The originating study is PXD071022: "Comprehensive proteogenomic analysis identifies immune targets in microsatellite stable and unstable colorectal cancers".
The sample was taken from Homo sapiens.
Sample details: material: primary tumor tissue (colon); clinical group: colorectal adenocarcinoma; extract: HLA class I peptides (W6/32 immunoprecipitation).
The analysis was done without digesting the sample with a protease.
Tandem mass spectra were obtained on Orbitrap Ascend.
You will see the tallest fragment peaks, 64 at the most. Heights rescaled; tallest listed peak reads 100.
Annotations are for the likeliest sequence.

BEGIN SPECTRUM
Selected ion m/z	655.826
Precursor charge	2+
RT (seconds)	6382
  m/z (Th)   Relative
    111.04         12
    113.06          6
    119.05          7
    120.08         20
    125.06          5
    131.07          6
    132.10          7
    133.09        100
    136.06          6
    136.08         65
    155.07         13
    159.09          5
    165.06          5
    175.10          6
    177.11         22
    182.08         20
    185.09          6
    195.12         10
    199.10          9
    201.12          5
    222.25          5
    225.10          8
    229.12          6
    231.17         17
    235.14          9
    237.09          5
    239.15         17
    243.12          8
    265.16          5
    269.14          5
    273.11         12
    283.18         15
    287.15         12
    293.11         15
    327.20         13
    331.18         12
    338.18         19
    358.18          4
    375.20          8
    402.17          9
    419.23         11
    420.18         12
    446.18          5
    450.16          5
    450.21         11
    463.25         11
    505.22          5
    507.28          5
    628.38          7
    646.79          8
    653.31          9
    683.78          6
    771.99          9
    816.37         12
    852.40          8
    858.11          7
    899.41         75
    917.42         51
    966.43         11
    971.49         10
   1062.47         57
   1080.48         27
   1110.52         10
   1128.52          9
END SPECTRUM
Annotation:
899.41 → b(7)-H2O+
136.08 → imm(Y)
1062.47 → b(8)-H2O+
917.42 → b(7)+
1080.48 → b(8)+
338.18 → b(3)+
231.17 → y(2)+
816.37 → b(6)+
450.21 → b(7)-H2O++
653.31 → b(5)+
225.10 → b(2)+
132.10 → y(1)+
159.09 → imm(W)
Top candidate: SHIWEYTYVL, firm
Chemical formula: C64H87N13O17 | Intensity explained: 40% | Source protein: UDP-glucose:glycoprotein glucosyltransferase 2 (UGGT2, Q9NYU1) | Location: 428-437 | Taxon: Homo sapiens | Neutral mass: 1309.637 Da